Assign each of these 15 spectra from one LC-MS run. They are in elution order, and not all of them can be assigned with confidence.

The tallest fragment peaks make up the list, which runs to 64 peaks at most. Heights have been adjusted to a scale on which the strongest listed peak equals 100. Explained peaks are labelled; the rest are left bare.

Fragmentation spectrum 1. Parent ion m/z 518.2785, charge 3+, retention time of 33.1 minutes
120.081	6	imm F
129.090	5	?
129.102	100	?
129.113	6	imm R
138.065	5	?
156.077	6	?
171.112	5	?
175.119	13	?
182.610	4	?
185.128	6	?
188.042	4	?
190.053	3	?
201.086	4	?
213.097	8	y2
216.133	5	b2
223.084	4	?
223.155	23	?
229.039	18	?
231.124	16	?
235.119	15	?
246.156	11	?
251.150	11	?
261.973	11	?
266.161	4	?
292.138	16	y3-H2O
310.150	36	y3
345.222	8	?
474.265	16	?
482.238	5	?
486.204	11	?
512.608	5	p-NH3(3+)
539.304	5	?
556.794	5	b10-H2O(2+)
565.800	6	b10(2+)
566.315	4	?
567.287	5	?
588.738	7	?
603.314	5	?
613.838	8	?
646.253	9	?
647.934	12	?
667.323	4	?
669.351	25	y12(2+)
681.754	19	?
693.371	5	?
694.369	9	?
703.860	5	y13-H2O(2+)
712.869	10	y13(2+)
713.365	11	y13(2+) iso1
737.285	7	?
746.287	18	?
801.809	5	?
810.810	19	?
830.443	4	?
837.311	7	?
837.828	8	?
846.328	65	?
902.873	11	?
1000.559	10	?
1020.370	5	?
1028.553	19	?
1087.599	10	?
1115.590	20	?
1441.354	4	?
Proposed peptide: KSPSRPFQTTIPHG (prob. 90%)

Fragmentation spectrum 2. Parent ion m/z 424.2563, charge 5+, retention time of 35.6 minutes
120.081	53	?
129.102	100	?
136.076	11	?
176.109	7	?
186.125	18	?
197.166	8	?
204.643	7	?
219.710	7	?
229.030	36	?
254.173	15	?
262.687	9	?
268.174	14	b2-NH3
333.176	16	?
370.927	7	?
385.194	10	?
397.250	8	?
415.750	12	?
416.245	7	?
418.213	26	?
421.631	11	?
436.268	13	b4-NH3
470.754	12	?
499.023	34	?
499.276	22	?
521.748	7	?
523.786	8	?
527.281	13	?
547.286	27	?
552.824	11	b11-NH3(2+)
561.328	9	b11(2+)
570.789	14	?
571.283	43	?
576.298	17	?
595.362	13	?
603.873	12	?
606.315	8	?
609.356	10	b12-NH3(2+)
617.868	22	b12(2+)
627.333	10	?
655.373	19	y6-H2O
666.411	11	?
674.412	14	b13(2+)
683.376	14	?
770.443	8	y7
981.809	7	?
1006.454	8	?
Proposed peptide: KRPAVASARPSILPSKDVKP (prob. 60%)

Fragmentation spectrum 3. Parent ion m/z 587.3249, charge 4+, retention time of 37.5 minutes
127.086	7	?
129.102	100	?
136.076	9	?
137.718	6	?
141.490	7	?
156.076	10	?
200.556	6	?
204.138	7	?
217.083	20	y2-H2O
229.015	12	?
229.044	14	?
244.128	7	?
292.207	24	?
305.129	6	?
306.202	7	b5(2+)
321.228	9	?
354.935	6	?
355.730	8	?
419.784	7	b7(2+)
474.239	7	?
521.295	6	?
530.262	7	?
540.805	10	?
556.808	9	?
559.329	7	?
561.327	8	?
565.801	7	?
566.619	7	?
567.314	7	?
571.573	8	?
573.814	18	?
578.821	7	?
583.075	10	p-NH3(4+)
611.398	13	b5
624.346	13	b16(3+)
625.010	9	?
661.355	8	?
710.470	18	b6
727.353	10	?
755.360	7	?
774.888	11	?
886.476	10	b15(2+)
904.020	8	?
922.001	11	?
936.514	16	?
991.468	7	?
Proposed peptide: KRNIVVKTVEM(+15.99)RDGEVIKES (prob. 90%)

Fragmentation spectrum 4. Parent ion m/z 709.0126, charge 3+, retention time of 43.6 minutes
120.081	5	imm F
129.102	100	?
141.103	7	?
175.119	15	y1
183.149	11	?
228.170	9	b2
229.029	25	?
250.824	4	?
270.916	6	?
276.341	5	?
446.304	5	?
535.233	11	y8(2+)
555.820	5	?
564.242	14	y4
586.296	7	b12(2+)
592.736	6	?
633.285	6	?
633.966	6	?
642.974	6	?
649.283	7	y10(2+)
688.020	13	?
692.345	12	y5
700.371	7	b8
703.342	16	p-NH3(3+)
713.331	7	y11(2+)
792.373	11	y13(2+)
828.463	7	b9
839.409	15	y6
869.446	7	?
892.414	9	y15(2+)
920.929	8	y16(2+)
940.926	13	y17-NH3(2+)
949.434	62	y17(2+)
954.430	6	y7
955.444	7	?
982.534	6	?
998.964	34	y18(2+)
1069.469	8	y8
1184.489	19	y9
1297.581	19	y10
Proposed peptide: KVGGAEGTKLDDDFKEMER (prob. 99%)

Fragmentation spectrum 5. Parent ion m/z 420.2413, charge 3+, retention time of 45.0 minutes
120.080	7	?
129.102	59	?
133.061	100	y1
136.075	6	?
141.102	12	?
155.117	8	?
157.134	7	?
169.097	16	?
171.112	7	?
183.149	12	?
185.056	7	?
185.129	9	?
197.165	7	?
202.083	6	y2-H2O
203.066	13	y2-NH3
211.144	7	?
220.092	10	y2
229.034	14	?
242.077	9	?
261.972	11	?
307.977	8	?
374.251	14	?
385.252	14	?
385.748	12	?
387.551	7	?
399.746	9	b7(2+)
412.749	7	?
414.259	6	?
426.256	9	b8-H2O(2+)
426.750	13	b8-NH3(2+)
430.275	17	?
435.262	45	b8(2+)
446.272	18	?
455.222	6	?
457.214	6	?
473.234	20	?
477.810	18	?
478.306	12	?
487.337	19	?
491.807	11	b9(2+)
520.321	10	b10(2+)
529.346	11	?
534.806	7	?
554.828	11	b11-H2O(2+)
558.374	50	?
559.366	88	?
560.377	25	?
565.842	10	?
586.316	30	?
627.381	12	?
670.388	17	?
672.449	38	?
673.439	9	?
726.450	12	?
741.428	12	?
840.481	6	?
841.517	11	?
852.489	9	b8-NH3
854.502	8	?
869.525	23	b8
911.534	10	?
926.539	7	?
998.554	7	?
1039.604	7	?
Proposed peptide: KASLRELALGSN (prob. 90%)
Apparently also in the isolation window: KSAADIIALARK/3 at m/z 419.59, with 374.251 = y3; 473.234 = b5; 487.337 = y4; 558.374 = y5

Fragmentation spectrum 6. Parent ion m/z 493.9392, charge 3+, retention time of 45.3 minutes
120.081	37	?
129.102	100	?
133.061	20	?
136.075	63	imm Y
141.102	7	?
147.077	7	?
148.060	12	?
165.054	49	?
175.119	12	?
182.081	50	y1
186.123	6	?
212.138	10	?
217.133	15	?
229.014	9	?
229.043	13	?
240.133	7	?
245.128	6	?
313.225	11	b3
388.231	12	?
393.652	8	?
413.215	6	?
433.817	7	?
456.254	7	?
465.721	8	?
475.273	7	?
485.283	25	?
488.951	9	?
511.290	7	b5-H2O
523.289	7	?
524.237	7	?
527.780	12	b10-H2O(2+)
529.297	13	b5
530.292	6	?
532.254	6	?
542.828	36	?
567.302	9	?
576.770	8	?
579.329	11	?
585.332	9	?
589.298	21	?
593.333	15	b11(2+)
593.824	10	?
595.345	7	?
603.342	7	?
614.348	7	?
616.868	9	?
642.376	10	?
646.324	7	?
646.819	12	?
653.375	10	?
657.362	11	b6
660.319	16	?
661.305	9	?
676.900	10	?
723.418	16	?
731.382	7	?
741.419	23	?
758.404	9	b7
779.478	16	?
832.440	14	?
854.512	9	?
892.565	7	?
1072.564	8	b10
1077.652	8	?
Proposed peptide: KAISEQTGKELLY (prob. 99%)

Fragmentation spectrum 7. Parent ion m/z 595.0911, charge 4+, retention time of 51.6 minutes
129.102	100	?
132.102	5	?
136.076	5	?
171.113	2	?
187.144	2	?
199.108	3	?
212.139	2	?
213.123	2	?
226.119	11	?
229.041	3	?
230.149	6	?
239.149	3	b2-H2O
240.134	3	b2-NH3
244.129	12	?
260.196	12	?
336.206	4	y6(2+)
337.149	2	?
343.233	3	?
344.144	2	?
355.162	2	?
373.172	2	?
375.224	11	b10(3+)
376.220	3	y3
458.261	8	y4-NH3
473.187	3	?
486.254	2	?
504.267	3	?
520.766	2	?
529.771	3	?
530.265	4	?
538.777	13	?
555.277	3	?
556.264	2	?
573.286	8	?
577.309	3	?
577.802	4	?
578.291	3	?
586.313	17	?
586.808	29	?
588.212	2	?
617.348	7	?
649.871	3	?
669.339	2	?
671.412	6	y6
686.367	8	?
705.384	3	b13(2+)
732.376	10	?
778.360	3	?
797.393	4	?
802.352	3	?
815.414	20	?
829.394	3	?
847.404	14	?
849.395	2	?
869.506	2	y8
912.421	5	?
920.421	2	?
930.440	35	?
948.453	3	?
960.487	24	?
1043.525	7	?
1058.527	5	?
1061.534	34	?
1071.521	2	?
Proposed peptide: KQPLATQKDLTGQVPTPVVKQT (prob. 60%)
Apparently also in the isolation window: KTIDDLEDKL/2 at m/z 595.32, with 132.102 = y1; 230.149 = b2; 260.196 = y2; 343.233 = b3; 504.267 = y4; 573.286 = b5; 617.348 = y5; 686.367 = b6; 732.376 = y6; 815.414 = b7; 847.404 = y7; 930.440 = b8; 960.487 = y8; 1061.534 = y9

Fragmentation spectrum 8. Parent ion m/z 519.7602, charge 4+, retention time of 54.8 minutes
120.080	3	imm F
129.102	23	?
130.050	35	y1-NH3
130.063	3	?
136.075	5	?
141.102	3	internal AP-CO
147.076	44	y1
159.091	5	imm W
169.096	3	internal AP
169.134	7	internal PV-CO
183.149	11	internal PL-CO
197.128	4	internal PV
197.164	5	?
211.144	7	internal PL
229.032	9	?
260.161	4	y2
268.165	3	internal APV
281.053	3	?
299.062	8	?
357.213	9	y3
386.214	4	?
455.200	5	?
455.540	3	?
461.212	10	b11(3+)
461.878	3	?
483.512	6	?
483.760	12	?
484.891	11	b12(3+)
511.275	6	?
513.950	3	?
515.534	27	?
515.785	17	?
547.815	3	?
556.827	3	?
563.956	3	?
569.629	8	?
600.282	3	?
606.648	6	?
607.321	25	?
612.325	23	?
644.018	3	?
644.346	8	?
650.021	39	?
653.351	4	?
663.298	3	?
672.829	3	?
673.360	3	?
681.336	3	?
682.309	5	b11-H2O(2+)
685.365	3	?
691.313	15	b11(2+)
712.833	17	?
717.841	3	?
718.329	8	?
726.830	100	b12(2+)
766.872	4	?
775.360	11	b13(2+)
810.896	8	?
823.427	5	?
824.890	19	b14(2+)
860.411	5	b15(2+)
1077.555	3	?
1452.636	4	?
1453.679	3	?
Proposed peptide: KWQNVHFHC(+57.02)SGAPVAPLQ (prob. 90%)

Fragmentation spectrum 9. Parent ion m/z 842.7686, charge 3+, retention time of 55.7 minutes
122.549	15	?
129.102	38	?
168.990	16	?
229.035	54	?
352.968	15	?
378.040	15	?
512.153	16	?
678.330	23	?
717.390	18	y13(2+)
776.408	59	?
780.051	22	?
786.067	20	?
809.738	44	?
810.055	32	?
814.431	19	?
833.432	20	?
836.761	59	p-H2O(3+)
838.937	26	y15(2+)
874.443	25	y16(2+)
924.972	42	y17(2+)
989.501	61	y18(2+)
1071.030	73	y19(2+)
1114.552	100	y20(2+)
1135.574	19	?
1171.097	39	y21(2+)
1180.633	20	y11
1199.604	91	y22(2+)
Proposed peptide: KGLSYETAENPRPVGQLADRPEV (prob. 90%)

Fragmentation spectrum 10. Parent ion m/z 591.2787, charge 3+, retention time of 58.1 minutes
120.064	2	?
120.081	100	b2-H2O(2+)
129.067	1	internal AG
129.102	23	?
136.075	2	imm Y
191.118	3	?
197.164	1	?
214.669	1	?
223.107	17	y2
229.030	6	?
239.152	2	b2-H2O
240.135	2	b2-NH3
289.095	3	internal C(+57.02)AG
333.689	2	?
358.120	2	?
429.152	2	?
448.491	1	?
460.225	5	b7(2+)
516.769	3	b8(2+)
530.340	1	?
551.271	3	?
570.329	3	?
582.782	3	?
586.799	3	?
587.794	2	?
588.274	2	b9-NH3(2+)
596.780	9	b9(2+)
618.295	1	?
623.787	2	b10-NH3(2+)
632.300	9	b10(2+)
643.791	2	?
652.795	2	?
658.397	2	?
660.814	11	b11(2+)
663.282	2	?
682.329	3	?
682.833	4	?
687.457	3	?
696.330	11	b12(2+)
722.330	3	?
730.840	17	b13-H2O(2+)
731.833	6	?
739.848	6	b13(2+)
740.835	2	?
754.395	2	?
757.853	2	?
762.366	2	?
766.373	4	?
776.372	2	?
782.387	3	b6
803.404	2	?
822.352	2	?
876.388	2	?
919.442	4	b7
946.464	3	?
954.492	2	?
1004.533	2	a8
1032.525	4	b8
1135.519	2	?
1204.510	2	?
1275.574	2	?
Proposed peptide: KQFNYTHIC(+57.02)AGASAFG (prob. 99%)

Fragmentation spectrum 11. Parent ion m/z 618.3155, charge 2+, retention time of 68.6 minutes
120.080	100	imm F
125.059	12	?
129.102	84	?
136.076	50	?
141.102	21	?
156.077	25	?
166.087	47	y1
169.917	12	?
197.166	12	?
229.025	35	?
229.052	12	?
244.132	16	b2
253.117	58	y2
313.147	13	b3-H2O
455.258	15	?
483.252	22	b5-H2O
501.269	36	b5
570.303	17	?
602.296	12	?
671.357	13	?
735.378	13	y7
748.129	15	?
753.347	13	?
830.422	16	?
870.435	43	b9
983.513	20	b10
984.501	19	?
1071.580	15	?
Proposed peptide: KDSGLPSQGLSF (prob. 90%)

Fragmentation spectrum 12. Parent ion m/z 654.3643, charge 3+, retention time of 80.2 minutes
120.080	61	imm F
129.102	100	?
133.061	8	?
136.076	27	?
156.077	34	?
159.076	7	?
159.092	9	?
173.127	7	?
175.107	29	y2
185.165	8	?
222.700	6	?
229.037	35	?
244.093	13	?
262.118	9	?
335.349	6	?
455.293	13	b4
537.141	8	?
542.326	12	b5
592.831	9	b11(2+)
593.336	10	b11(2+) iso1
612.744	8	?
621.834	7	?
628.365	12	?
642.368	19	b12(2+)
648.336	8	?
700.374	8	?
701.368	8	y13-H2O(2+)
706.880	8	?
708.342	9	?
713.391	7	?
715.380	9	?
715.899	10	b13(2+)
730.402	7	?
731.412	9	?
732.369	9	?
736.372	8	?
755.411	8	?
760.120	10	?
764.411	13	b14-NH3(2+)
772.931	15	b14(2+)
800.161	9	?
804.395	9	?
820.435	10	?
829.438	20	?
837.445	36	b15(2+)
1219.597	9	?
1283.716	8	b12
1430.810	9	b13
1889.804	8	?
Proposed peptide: KNVLSLTNKGEVFNELVG (prob. 90%)

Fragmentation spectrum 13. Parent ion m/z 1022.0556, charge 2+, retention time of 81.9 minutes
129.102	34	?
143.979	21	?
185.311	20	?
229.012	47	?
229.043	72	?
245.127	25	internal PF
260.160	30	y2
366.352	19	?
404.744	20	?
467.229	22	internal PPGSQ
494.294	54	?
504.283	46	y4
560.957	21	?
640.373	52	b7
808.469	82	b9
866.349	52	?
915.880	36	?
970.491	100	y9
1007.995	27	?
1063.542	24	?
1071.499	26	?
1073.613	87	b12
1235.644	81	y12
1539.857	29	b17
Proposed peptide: KAGAQALPAPPAPPGSQPFLQ (prob. 90%)

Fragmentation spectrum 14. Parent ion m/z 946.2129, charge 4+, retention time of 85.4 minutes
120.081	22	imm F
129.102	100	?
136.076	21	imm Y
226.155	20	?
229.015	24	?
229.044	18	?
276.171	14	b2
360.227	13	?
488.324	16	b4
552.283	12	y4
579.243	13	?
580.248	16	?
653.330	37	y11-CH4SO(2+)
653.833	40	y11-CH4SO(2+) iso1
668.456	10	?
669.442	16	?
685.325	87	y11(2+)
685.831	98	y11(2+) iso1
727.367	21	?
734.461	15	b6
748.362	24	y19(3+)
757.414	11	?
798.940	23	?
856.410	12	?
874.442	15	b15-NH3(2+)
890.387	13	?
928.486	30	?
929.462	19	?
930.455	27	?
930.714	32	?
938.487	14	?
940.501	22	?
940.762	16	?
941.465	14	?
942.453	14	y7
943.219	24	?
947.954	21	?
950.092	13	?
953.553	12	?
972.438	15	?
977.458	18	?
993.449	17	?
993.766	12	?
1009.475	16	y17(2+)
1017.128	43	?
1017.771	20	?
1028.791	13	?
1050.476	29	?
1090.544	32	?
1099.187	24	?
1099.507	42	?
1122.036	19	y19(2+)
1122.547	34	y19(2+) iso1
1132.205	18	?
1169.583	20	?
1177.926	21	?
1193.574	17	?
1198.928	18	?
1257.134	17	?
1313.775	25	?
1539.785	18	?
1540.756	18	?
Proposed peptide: KFLVFVANFDENDPKTFEGVDPQTTSM(+15.99)RDVYR (prob. 90%)

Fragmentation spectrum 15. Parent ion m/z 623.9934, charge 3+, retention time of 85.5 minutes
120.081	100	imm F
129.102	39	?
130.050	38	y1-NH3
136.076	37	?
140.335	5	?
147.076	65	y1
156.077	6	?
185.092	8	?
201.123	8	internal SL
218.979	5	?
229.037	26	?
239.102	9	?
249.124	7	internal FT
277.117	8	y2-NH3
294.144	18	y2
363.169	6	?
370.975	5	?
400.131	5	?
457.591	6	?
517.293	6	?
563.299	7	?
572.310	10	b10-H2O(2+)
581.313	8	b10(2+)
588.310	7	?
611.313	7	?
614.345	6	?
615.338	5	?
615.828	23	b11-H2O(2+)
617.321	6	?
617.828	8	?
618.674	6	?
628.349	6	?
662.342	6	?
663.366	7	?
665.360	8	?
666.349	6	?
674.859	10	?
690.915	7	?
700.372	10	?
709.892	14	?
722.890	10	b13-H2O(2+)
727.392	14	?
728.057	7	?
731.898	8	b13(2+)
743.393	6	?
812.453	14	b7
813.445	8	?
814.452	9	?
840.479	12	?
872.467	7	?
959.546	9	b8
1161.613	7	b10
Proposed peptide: KDRLVAEFTTSLTNFQ (prob. 90%)

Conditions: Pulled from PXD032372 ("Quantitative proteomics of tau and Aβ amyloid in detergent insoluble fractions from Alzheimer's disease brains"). Organism of origin: Homo sapiens. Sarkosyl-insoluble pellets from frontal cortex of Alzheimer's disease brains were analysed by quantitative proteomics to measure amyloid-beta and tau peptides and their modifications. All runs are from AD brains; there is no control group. 1% sarkosyl extraction of frontal cortex, 100,000g pellet, trypsin or Lys-N digestion, stable isotope labelled standards, label-free LC-MS/MS on Orbitrap. Sample conditions: material: frontal cortex; clinical group: Alzheimer's disease. The proteins underwent Lys-N digestion. Recorded with HCD fragmentation (instrument: Orbitrap Eclipse).